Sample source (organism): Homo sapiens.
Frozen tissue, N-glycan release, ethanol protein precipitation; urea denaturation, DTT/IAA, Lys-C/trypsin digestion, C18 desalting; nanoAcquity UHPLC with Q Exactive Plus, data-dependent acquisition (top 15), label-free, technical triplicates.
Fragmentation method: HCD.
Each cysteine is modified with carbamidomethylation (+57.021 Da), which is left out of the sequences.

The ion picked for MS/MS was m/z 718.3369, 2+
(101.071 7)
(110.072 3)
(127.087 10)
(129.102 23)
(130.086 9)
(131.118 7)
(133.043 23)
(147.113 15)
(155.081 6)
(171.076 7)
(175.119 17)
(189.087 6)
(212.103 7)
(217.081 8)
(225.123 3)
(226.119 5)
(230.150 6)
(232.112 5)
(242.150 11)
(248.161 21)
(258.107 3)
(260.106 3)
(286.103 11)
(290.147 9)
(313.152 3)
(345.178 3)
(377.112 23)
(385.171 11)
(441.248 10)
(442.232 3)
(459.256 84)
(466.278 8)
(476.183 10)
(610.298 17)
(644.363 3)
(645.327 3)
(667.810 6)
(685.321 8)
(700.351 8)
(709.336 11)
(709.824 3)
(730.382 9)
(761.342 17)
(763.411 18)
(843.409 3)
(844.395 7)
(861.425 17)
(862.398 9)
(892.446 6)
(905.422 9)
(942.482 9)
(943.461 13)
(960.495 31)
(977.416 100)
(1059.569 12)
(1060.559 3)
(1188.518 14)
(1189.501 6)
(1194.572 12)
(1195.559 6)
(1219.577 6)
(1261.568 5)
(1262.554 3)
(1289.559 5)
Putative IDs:
1. TDCVVMRDPNTK - 99%
Modifications: only the fixed ones | Formula: C57H98N18O21S2 | Mass error: -0.2 ppm | Intensity explained: 70% | Bonds covered: 10 of 11 | Measured neutral mass: 1434.659 Da | Residues whose order the peaks leave open: P9-N10
Matched peaks: 129.102 -> y1-H2O | 130.086 -> y1-NH3 | 133.043 -> imm. C(cam) | 147.113 -> y1 | 189.087 -> a2 | 212.103 -> internal-PN | 217.081 -> b2 | 230.150 -> y2-H2O | 232.112 -> internal-CV-CO | 248.161 -> y2 | 260.106 -> internal-CV | 313.152 -> internal-PNT | 345.178 -> y3-NH3 | 377.112 -> b3 | 441.248 -> y4-H2O | 442.232 -> y4-NH3 | 459.256 -> y4 | 476.183 -> b4 | 610.298 -> y10 2+ | 667.810 -> y11 2+ | 709.336 -> p-H2O 2+ | 709.824 -> p-NH3 2+ | 730.382 -> y6 | 843.409 -> y7-H2O | 861.425 -> y7 | 862.398 -> b7 | 942.482 -> y8-H2O | 943.461 -> y8-NH3 | 960.495 -> y8 | 977.416 -> b8 | 1059.569 -> y9 | 1188.518 -> b10 | 1219.577 -> y10 | 1261.568 -> a11 | 1289.559 -> b11